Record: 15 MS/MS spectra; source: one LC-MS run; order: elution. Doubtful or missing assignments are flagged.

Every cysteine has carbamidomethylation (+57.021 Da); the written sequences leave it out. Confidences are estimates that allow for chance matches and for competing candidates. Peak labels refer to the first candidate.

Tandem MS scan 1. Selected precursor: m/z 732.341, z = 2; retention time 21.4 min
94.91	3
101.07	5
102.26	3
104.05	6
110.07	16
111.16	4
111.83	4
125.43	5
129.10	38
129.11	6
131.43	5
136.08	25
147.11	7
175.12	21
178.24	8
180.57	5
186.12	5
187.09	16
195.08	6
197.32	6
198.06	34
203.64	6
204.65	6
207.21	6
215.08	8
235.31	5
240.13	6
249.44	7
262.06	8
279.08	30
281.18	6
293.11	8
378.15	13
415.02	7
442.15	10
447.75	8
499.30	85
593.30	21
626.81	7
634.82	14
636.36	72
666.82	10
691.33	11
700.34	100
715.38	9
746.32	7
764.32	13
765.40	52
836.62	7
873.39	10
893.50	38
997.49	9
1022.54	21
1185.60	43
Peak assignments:
- 104.05: imm M
- 110.07: imm H
- 136.08: imm Y
- 175.12: y1
- 215.08: b2-64
- 279.08: b2
- 293.11: int(YE)
- 378.15: b3-64
- 442.15: b3
- 499.30: y4
- 593.30: y9^2
- 634.82: y10-64^2
- 636.36: y5
- 666.82: y10^2
- 700.34: parent-64^2
- 765.40: y6
- 893.50: y7
- 1022.54: y8
- 1185.60: y9
First choice: MM(ox)YEKEHPNIR 95%

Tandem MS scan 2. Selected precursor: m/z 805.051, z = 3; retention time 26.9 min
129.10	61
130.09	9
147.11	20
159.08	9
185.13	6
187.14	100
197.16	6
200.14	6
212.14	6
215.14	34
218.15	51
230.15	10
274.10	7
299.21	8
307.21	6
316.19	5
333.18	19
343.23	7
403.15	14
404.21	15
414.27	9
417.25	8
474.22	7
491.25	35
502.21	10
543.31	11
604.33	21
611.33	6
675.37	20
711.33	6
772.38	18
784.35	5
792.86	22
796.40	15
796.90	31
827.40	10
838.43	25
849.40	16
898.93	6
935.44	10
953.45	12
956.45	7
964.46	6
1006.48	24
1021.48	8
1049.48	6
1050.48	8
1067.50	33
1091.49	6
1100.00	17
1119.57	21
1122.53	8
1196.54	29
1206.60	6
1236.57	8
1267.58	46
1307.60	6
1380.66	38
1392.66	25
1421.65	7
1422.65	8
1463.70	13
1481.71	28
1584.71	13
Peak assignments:
- 129.10: y1-18
- 130.09: y1-17
- 147.11: y1
- 187.14: a2
- 215.14: b2
- 274.10: int(SEG)
- 316.19: b3
- 403.15: int(TGED)
- 417.25: y4
- 474.22: y9-17^2
- 611.33: y6
- 711.33: y14^2
- 784.35: y15-17^2
- 792.86: y15^2
- 827.40: y8
- 849.40: y16^2
- 898.93: y17^2
- 956.45: y18^2
- 964.46: y9
- 1021.48: y10
- 1049.48: y20^2
- 1091.49: y21-17^2
- 1100.00: y21^2
- 1122.53: y11
- 1236.57: y12
- 1307.60: y13
- 1392.66: b13
- 1421.65: y14
- 1422.65: y14 iso1
- 1584.71: y15
First choice: TITGEDVIYNANTGHSEGHGNVK 99%
Probable co-eluting peptide: KTLAENDYALSADAK, charge 2, m/z 805.40; its peaks: y2 218.15, b2 230.15, y3 333.18, b3 343.23, y4 404.21, b4 414.27, y5 491.25, b5 543.31, y6 604.33, y7 675.37, b7 772.38, y8 838.43, b8 935.44, y9 953.45, b9 1006.48, y10 1067.50, b10 1119.57, y11 1196.54, b11 1206.60, y12 1267.58, y13 1380.66, b14 1463.70, y14 1481.71

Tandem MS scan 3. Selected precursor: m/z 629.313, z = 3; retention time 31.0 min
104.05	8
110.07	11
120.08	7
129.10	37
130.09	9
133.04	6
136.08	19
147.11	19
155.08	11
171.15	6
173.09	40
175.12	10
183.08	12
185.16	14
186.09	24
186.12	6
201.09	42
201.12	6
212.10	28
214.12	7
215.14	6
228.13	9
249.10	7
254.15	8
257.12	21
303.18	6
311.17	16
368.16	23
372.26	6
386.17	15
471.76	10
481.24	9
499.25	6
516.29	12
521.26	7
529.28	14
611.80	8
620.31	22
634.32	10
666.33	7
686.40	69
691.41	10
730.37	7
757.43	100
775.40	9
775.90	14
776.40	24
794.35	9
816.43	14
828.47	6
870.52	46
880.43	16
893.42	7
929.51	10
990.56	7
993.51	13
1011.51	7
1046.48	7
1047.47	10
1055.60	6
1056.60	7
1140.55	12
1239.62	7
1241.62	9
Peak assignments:
- 104.05: imm M
- 129.10: y1-18
- 130.09: y1-17
- 133.04: imm C(cam)
- 136.08: imm Y
- 147.11: y1
- 372.26: y3
- 634.32: b5
- 666.33: y5
- 794.35: b6
- 816.43: y7-64
- 880.43: y7
- 893.42: b7
- 929.51: y8-64
- 993.51: y8
First choice: NKYDICVLDVM(ox)M(ox)PKK 90%
Probable co-eluting peptide: EAGQIAGLNVQR, charge 2, m/z 628.34; its peaks: y1 175.12, b2 201.09, y2 303.18, b4 386.17, b5 499.25, y4 516.29, y6 686.40, y7 757.43, y8 870.52, y10 1055.60

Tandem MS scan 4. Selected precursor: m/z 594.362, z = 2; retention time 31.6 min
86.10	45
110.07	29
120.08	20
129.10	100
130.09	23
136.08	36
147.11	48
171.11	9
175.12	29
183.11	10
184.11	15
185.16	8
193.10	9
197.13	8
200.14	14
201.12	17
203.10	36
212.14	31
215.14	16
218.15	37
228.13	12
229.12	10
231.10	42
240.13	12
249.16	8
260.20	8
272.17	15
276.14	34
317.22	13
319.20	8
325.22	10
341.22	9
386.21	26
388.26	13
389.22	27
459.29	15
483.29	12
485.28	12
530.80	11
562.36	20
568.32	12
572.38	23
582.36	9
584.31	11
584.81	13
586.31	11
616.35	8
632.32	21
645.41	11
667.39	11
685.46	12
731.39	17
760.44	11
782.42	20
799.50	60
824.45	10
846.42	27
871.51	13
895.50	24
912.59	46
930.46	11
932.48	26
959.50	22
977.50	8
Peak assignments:
- 86.10: imm L/I
- 129.10: y1-18
- 130.09: y1-17
- 147.11: y1
- 200.14: y2-18
- 201.12: y2-17
- 212.14: b2-64
- 218.15: y2
- 276.14: b2
- 317.22: y3
- 325.22: b3-64
- 341.22: int(INI)
- 388.26: y4
- 389.22: b3
- 459.29: y5
- 562.36: parent-64^2
- 572.38: y6
- 616.35: b5
- 685.46: y7
- 799.50: y8
- 871.51: b8
- 912.59: y9
First choice: M(ox)KINIIAAVAK 99%
Probable co-eluting peptide: TELDVM(ox)VGPGR, charge 2, m/z 595.30; its peaks: y1 175.12, b2 231.10, y4 386.21, y5 485.28, y6 632.32, y7 731.39, y8 846.42, y9 959.50

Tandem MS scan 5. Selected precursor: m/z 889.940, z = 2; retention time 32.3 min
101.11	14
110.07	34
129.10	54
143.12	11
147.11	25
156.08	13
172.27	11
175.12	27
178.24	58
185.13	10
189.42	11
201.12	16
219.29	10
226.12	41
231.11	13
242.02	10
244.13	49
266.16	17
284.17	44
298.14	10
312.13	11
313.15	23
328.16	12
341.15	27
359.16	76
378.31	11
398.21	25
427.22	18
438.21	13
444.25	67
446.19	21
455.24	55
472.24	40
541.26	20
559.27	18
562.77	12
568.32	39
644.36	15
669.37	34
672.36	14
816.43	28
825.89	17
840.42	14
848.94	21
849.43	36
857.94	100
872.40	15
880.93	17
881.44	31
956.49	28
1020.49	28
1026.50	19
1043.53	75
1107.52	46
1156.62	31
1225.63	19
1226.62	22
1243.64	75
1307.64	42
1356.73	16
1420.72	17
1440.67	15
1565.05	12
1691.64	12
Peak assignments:
- 101.11: a1
- 110.07: imm H
- 129.10: y1-18
- 147.11: y1
- 201.12: int(IS)
- 226.12: b2-18
- 244.13: b2
- 266.16: y2-18
- 284.17: y2
- 341.15: b3-18
- 359.16: b3
- 398.21: y3
- 438.21: y4-17
- 444.25: a4
- 455.24: y4
- 472.24: b4
- 541.26: b5-18
- 559.27: b5
- 568.32: y5
- 644.36: a6
- 669.37: y6
- 672.36: b6
- 816.43: y7
- 825.89: y15^2
- 857.94: parent-64^2
- 880.93: parent-18^2
- 881.44: parent-17^2
- 956.49: y9-64
- 1020.49: y9
- 1043.53: y10-64
- 1107.52: y10
- 1156.62: y11-64
- 1243.64: y12-64
- 1307.64: y12
- 1356.73: y13-64
- 1420.72: y13
First choice: KDDISLSGM(ox)FTLGNHK 99%

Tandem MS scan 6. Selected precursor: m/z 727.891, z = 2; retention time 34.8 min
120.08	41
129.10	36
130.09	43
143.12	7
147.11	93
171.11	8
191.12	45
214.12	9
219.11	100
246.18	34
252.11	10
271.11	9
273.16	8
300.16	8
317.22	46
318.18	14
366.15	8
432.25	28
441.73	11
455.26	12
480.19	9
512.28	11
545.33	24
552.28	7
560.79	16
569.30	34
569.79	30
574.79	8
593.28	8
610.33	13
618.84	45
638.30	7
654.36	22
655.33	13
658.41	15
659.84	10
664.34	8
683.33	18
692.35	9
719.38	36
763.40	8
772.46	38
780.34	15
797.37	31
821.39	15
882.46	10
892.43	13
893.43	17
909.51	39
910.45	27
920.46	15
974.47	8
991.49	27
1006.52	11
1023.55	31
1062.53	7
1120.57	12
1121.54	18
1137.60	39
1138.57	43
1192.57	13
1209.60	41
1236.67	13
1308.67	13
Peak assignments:
- 120.08: imm F
- 129.10: y1-18
- 130.09: y1-17
- 143.12: int(AV-28)
- 147.11: y1
- 171.11: int(AV)
- 191.12: a2
- 214.12: int(VN)
- 219.11: b2
- 246.18: y2
- 252.11: int(NH)
- 300.16: int(LDA)
- 317.22: y3
- 318.18: b3
- 366.15: int(NNH)
- 432.25: y4
- 455.26: y8^2
- 480.19: int(NNHN)
- 545.33: y5
- 569.30: y10^2
- 569.79: b10^2
- 610.33: y11-17^2
- 618.84: y11^2
- 654.36: y12^2
- 655.33: a6
- 658.41: y6
- 683.33: b6
- 719.38: parent-17^2
- 772.46: y7
- 780.34: b7-17
- 797.37: b7
- 882.46: a8
- 893.43: b8-17
- 909.51: y8
- 910.45: b8
- 1006.52: b9-17
- 1121.54: b10-17
- 1137.60: y10
- 1138.57: b10
- 1192.57: b11-17
- 1209.60: b11
- 1236.67: y11
- 1308.67: b12
First choice: FAVNNHNILDAVK 99%

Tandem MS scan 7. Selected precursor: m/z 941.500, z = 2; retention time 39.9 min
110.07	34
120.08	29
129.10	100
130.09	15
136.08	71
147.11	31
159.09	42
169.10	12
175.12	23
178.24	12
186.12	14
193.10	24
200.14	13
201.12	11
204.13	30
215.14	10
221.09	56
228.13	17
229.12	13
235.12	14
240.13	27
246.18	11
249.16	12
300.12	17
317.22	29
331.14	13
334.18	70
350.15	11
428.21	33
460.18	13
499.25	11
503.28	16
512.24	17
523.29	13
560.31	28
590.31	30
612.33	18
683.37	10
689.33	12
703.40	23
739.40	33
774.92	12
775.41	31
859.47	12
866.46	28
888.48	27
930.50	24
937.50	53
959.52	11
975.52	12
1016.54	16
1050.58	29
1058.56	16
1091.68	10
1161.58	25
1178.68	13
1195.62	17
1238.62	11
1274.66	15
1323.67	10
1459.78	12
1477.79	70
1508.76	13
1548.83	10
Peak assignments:
- 129.10: y1-18
- 130.09: y1-17
- 136.08: imm Y
- 147.11: y1
- 169.10: int(AP)
- 186.12: y2-18
- 193.10: a2
- 201.12: int(IS)
- 204.13: y2
- 221.09: b2
- 300.12: int(PSD)
- 317.22: y3
- 334.18: b3
- 428.21: int(PSDK)
- 503.28: y5
- 590.31: y6
- 612.33: int(PSDKIA)
- 703.40: y7
- 739.40: y14^2
- 774.92: y15^2
- 866.46: y8
- 937.50: y9
- 1016.54: b10
- 1050.58: y10
- 1178.68: y11
- 1459.78: y14-18
- 1477.79: y14
- 1548.83: y15
First choice: GYIAPSDKIAYISGELGK 99%
Probable co-eluting peptide: SGWEKTPDLDAINAQHQAALDALNSR, charge 3, m/z 941.13; its peaks: y1 175.12, b3 331.14, b4 460.18, y5 560.31, b6 689.33, y8 859.47, y9 930.50, y10 1058.56, y11 1195.62, y12 1323.67, y14 1508.76

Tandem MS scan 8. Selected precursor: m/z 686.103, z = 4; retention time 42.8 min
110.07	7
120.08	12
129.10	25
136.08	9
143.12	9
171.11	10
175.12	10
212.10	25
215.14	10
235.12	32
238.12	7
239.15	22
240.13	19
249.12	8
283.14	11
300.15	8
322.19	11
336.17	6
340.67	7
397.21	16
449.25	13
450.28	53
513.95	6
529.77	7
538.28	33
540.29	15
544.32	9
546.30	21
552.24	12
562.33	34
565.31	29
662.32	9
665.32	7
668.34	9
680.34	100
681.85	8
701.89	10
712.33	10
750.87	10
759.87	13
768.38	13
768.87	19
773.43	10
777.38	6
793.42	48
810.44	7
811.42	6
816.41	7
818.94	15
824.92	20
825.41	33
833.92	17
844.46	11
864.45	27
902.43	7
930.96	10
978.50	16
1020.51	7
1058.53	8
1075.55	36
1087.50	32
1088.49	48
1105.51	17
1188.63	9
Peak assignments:
- 110.07: imm H
- 120.08: b2-18^2
- 129.10: y1-18
- 143.12: int(GL-28)
- 171.11: int(GL)
- 212.10: int(PN)
- 215.14: int(TL)
- 235.12: int(PH)
- 239.15: b2-18
- 240.13: b2-17
- 249.12: int(FT)
- 283.14: int(PNA)
- 300.15: int(GLE)
- 336.17: int(PHT)
- 340.67: y5^2
- 397.21: y6^2
- 449.25: int(PHTL)
- 450.28: y3
- 513.95: y13^3
- 529.77: y9-17^2
- 538.28: y9^2
- 546.30: y14^3
- 562.33: int(PHTLL)
- 565.31: y4
- 662.32: y5-18
- 680.34: y5
- 681.85: parent-17^4
- 701.89: y12^2
- 712.33: b13-17^2
- 768.38: b14-18^2
- 768.87: b14-17^2
- 777.38: b14^2
- 793.42: y6
- 810.44: y14-17^2
- 818.94: y14^2
- 824.92: b15-18^2
- 825.41: b15-17^2
- 833.92: b15^2
- 864.45: y7
- 902.43: b8-17
- 930.96: b17-17^2
- 978.50: y8
- 1058.53: y9-17
- 1075.55: y9
- 1087.50: b10-18
- 1088.49: b10-17
- 1105.51: b10
- 1188.63: y10
First choice: QKGLEFTDADPHTLLPNALDDFRK 90%

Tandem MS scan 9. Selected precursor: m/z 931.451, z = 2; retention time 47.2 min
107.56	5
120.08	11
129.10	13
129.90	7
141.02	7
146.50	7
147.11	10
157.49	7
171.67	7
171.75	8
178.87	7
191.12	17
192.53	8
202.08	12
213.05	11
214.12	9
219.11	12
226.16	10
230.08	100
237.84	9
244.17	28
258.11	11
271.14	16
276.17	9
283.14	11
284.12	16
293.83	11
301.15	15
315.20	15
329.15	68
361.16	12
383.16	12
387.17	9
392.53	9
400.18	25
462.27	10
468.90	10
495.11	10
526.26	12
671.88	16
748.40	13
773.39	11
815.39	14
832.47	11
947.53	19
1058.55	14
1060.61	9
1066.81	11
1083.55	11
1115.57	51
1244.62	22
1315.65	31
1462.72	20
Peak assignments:
- 120.08: imm F
- 129.10: y1-18
- 147.11: y1
- 191.12: int(AF-28)
- 202.08: a2
- 213.05: b2-17
- 214.12: int(NV)
- 219.11: int(AF)
- 226.16: y2-18
- 230.08: b2
- 244.17: y2
- 258.11: int(EQ)
- 284.12: int(EGP)
- 301.15: a3
- 315.20: y3
- 329.15: b3
- 383.16: b4-17
- 400.18: b4
- 462.27: y4
- 832.47: y7
- 1058.55: y9
- 1115.57: y10
- 1244.62: y11
- 1315.65: y12
- 1462.72: y13
First choice: DNVAFAEGPEIEQFAPK 99%

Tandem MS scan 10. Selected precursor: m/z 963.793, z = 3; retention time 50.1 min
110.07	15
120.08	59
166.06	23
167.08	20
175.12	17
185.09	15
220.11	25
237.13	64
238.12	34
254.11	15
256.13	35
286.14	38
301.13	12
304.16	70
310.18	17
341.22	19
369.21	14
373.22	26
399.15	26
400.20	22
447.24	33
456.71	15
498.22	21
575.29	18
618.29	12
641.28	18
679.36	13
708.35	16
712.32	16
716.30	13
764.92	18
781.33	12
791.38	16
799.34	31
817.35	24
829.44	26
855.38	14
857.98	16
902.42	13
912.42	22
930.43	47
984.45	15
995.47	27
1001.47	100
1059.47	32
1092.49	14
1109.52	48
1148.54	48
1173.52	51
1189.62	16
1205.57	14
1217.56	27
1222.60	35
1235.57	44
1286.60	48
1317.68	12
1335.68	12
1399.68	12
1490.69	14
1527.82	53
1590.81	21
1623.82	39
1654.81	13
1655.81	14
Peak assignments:
- 110.07: imm H
- 120.08: imm F
- 167.08: int(SP-18)
- 185.09: int(SP)
- 237.13: b2
- 238.12: int(PSA-18)
- 256.13: int(PSA)
- 301.13: int(HY)
- 310.18: y2
- 341.22: int(ILN)
- 369.21: int(PSAI)
- 400.20: b3
- 447.24: y3
- 456.71: b8-18^2
- 618.29: b11^2
- 708.35: y5
- 716.30: b6
- 791.38: y6-64
- 799.34: b7-18
- 817.35: b7
- 855.38: y6
- 912.42: b8-18
- 930.43: b8
- 984.45: b9-17
- 995.47: y8-64
- 1001.47: b9
- 1059.47: y8
- 1109.52: y9-64
- 1148.54: b10
- 1173.52: y9
- 1217.56: b11-18
- 1222.60: y10-64
- 1235.57: b11
- 1286.60: y10
- 1335.68: y11-64
- 1399.68: y11
- 1490.69: b14
- 1590.81: y14-64
- 1654.81: y14
- 1655.81: y14 iso1
First choice: VHYDNSTLAFSPSAILNGFM(ox)NFHYK 99%
Probable co-eluting peptide: VADIPLQNEDVLFVPTR, charge 2, m/z 963.52; its peaks: y1 175.12, b3 286.14, y3 373.22, y10 1189.62, y11 1317.68, y13 1527.82

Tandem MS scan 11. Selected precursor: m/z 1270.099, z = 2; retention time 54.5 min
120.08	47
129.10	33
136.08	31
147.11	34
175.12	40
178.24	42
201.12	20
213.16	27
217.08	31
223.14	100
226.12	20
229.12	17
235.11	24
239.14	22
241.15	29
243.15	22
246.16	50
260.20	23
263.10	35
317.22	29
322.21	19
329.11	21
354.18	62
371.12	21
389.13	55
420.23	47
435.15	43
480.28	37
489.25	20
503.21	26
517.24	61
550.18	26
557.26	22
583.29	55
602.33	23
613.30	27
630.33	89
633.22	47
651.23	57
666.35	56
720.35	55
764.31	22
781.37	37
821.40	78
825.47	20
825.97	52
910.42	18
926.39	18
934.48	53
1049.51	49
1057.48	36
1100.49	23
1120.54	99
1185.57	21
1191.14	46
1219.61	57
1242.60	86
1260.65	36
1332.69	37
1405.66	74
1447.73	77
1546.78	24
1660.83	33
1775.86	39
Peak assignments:
- 120.08: imm F
- 129.10: y1-18
- 136.08: imm Y
- 147.11: y1
- 201.12: int(DI-28)
- 213.16: int(LV)
- 217.08: b2
- 229.12: int(DI)
- 235.11: int(DF-28)
- 260.20: y2
- 263.10: int(DF)
- 371.12: b4-18
- 389.13: b4
- 420.23: y3
- 435.15: int(DGDF)
- 583.29: y4
- 633.22: b6-18
- 651.23: b6
- 720.35: y5
- 764.31: b7
- 821.40: y6
- 934.48: y7
- 1049.51: y8
- 1120.54: y9
- 1219.61: y10
- 1332.69: y11
- 1447.73: y12
- 1546.78: y13
- 1660.83: y14
- 1775.86: y15
First choice: TDGDFDIDNVDLVADITHYCIK 90%

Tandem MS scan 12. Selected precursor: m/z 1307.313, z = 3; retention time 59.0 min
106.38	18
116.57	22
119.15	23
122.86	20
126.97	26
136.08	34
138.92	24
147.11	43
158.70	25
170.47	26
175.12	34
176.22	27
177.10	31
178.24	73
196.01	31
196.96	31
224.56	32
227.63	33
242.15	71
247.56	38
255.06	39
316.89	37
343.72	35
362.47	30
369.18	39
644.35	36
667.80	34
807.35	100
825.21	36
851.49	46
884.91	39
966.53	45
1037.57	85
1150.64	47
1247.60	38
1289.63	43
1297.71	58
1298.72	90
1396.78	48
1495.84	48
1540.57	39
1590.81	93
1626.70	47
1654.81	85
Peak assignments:
- 136.08: imm Y
- 147.11: y1
- 242.15: b2
- 851.49: y7
- 966.53: y8
- 1037.57: y9
- 1150.64: y10
- 1297.71: y11
- 1298.72: y11 iso1
- 1396.78: y12
- 1495.84: y13
First choice: LQQGDGGSLEM(ox)TSLDLAEASEFEVVFLADNKTVYVK 90%

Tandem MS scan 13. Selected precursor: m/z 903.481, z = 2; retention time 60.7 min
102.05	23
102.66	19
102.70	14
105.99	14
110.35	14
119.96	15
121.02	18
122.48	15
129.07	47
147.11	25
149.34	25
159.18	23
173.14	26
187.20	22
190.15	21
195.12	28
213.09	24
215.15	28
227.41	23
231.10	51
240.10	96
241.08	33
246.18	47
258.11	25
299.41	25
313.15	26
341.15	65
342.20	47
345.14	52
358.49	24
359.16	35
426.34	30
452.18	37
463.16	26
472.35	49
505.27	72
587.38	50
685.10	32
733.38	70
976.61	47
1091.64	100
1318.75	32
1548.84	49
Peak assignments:
- 102.05: a1
- 147.11: y1
- 213.09: int(TE-18)
- 231.10: int(TE)
- 240.10: b2-18
- 241.08: b2-17
- 246.18: y2
- 258.11: b2
- 341.15: b3-18
- 342.20: int(LLD)
- 345.14: int(TEN)
- 359.16: b3
- 472.35: y4
- 505.27: int(IDYL)
- 587.38: y5
- 976.61: y8
- 1091.64: y9
- 1318.75: y11
- 1548.84: y13
First choice: EQTENIDYLLDLIVK 99%

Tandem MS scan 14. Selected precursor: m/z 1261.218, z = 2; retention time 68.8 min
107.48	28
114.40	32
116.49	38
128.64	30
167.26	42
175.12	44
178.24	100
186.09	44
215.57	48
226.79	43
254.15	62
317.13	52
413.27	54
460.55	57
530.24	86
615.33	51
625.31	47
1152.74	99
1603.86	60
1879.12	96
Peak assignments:
- 186.09: b2
- 317.13: b3
- 413.27: y4-17
- 530.24: b6
- 625.31: b7-18
- 1152.74: y12
- 1879.12: y20
First choice: NAMGVGIPGTGMIGLPIAISLGALIGK 60%; else something else 40%

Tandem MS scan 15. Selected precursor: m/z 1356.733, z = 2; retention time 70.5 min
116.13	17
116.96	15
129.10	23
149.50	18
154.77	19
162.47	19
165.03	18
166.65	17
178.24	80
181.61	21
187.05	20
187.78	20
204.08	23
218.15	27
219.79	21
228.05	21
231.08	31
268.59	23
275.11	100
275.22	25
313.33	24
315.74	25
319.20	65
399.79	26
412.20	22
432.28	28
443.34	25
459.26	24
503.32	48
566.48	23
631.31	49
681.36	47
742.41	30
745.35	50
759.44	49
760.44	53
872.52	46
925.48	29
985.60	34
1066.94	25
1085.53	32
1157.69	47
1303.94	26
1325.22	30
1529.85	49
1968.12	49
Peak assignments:
- 129.10: y1-18
- 218.15: y2
- 319.20: y3
- 432.28: y4
- 503.32: y5
- 742.41: y7-17
- 759.44: y7
- 872.52: y8
First choice: TMLKDNPELVEEITARIQQAITAK 90%

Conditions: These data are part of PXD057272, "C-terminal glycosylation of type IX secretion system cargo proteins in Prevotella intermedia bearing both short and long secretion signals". Source organism: Prevotella intermedia ATCC 25611 = DSM 20706. The sample: strain: ATCC 25611; medium: brain-heart infusion and tryptic soy broth with hemin, vitamin K and cysteine; time: 24 h growth. Enzyme used for proteolysis: trypsin. MS used: Orbitrap Fusion Lumos.